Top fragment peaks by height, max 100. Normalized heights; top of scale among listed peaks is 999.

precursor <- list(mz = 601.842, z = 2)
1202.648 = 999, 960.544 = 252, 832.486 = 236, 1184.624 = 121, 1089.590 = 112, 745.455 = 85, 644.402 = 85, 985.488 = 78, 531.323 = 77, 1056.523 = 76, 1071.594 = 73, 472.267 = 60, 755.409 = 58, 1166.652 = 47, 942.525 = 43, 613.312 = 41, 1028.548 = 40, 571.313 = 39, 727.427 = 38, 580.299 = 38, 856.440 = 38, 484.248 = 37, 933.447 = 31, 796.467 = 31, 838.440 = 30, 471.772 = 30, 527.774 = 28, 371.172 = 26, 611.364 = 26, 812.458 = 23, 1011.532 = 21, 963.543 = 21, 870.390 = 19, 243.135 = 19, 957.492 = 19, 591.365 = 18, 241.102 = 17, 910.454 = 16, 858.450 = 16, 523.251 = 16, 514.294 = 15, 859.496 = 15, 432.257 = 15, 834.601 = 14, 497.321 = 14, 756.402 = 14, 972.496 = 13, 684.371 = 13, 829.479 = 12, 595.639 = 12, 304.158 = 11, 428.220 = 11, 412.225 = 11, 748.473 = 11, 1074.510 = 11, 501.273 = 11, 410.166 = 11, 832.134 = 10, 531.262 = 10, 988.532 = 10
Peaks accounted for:
- y2, 304.158
- y3, 432.257
- y4, 531.323
- y5, 644.402
- y6, 745.455
- y7, 832.486
- y8, 960.544
- y9, 1089.590
- b2, 243.135
- b9, 1028.548
- y4-NH3, 514.294
- y8-H2O, 942.525
- y8-H2O++, 471.772
- y8-NH3++, 472.267
- y9-H2O, 1071.594
- b9-NH3, 1011.532
ID: LEQSTIVKER (0.99)
Formula: C51H91N15O18
Monoisotopic mass: 1201.6667 Da
Share of listed intensity explained: 35%
Bond coverage: 9 of 9
From protein: Peptidyl-prolyl cis-trans isomerase FKBP4 (FKBP4, Q02790)
Neutral mass: 1201.669 Da

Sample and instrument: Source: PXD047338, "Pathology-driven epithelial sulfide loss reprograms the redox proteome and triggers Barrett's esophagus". Sample source (organism): Homo sapiens. The protease used was trypsin. Measurements were performed with timsTOF Pro 2 as the instrument.